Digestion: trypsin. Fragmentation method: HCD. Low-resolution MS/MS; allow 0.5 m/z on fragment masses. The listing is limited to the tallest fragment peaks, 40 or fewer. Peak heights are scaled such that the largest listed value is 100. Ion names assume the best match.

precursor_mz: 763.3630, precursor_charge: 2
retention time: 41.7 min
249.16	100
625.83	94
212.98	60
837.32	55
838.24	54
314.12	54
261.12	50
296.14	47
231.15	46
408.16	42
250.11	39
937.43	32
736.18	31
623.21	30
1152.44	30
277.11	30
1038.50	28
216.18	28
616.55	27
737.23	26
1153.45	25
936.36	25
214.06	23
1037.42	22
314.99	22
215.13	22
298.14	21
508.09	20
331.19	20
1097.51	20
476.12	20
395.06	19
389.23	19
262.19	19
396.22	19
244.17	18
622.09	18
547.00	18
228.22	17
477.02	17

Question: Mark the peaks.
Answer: a2 249.16 | y2 261.12 | b2 277.11 | y3 408.16 | y5 622.09 | y6 736.18 | y7 837.32 | y8 936.36 | y9 1037.42 | y10 1152.44 | y10 isotope 1153.45

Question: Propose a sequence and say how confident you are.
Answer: EFPDTVTNDVFNK, 99%

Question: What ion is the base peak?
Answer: m/z 249.16 is a2: the first 2 residues (EF), charge 1+, minus CO.

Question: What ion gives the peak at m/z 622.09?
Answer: m/z 622.09 = y5; the last 5 residues (DVFNK), charge 1+.

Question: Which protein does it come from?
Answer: Endolytic murein transglycosylase (mltG, O34758), residues 164 to 176.

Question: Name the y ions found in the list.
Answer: y2, y3, y5, y6, y7, y8, y9 and y10.